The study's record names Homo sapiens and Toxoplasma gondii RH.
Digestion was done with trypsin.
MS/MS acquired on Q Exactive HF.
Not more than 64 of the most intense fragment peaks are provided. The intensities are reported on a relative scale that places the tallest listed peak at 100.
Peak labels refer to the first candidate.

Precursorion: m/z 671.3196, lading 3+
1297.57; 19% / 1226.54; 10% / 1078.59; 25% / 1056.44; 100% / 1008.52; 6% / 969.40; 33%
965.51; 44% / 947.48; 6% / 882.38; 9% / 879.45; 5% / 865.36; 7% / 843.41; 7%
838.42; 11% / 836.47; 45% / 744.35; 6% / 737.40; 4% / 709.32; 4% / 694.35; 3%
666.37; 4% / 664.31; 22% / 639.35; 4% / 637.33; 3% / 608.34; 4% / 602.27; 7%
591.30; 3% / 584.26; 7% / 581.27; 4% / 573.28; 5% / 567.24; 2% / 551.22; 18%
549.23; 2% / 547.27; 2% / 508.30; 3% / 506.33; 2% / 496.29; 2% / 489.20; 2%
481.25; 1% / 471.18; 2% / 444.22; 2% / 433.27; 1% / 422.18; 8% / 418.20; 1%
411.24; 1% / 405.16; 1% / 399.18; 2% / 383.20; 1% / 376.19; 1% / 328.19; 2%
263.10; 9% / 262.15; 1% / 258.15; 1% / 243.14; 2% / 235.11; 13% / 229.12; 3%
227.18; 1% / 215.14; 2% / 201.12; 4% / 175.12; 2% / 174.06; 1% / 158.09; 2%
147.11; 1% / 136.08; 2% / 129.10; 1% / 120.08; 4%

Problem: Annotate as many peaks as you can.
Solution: y8 1056.44, y7 969.40, y5 664.31, y4 551.22, y10 1226.54, y6 882.38, y3 422.18, b6 602.27, y6-NH3 865.36, int IS 201.12, int TI 215.14, y1 175.12, b5-H2O 471.18, b5 489.20, a2 158.09, int IE 243.14, y2 262.15, y3-NH3 405.16, int IL 227.18, int GIS 258.15

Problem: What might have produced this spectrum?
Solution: NASDTILAGISSW[+31.9898]IEC[+57.0215]SR
Est. probability: 0.90
Other candidates: none close